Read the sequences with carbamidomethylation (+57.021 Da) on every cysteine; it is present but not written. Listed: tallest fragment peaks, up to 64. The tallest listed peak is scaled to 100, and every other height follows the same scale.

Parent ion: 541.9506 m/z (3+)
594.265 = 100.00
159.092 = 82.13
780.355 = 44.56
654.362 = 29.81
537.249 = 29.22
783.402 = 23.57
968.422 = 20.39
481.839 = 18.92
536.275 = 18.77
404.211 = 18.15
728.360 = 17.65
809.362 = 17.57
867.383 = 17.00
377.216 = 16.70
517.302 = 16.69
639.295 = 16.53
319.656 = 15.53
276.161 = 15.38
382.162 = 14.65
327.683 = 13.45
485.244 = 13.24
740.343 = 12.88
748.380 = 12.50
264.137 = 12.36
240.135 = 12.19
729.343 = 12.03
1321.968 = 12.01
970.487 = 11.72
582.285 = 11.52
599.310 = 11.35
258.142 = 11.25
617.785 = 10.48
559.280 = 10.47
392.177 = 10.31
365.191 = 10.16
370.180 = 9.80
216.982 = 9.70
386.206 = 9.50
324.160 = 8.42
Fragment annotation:
y5	654.362
y6	783.402
precursor-NH3+++	536.275
y3	404.211
b6	728.360
y4	517.302
y2	276.161
y5++	327.683
y12++	748.380
b8	970.487
b5-NH3	582.285
b5	599.310
y2-H2O	258.142
y3-H2O	386.206
Candidate sequences:
  KLDNQEIEHIQEK [firm]
Molecular formula: C69H114N20O25
Error: +2.2 ppm
Explained intensity: 29%
Bond coverage: 8 of 12
Observed mass: 1622.830 Da
Looks chimeric with: QYVHQTSWGCTTR (3+), giving y3 377.216, y4 537.249, y5 594.265, y7 867.383, y8 968.422

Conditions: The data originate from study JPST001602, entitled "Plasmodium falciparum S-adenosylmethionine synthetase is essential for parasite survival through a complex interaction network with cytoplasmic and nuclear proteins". Experimental condition: organism: Plasmodium falciparum; strain: NF54; extract: streptavidin pull-down of biotinylated proteins; method: nanoLC-MS/MS Orbitrap Exploris 480 DDA positive mode. Digestion of the proteins employed trypsin. Fragmentation technique: HCD.